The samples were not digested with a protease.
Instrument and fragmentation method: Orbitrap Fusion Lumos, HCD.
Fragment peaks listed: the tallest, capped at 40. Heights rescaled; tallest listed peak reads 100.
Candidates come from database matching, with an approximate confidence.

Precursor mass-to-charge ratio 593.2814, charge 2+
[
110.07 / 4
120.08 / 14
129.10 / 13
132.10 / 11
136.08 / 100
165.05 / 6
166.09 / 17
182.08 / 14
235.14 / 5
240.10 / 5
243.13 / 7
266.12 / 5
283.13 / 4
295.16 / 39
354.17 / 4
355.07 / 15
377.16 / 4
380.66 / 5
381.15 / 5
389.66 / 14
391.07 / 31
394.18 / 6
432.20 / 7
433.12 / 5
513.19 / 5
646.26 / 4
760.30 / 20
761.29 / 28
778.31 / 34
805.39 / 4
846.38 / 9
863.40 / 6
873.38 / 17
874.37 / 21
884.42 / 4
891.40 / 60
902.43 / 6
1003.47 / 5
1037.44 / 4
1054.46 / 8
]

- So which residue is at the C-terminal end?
  The residue is leucine or isoleucine (L/I).

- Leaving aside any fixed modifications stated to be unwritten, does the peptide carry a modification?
  Negative.

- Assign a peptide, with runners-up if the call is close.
  QHQGPDDIYL, 99%

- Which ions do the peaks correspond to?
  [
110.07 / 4 [imm(H)]
120.08 / 14 [n/a]
129.10 / 13 [n/a]
132.10 / 11 [y1]
136.08 / 100 [imm(Y)]
165.05 / 6 [n/a]
166.09 / 17 [n/a]
182.08 / 14 [n/a]
235.14 / 5 [n/a]
240.10 / 5 [n/a]
243.13 / 7 [n/a]
266.12 / 5 [b2]
283.13 / 4 [n/a]
295.16 / 39 [y2]
354.17 / 4 [n/a]
355.07 / 15 [n/a]
377.16 / 4 [b3-NH3]
380.66 / 5 [b7-H2O(2+)]
381.15 / 5 [b7-NH3(2+)]
389.66 / 14 [b7(2+)]
391.07 / 31 [n/a]
394.18 / 6 [b3]
432.20 / 7 [n/a]
433.12 / 5 [n/a]
513.19 / 5 [n/a]
646.26 / 4 [b6-NH3]
760.30 / 20 [b7-H2O]
761.29 / 28 [b7-NH3]
778.31 / 34 [b7]
805.39 / 4 [n/a]
846.38 / 9 [n/a]
863.40 / 6 [a8]
873.38 / 17 [b8-H2O]
874.37 / 21 [b8-NH3]
884.42 / 4 [n/a]
891.40 / 60 [b8]
902.43 / 6 [y8-H2O]
1003.47 / 5 [n/a]
1037.44 / 4 [b9-NH3]
1054.46 / 8 [b9]
]

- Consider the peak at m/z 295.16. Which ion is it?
  Peak at m/z 295.16, assigned y2: the last 2 residues (YL), charge 1+.

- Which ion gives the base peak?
  The peak at m/z 136.08 is imm(Y): the immonium ion of tyrosine.

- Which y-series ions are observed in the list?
  y1 and y2.

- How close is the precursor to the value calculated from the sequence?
  The theoretical m/z is 593.2804, which gives an error of +1.7 ppm.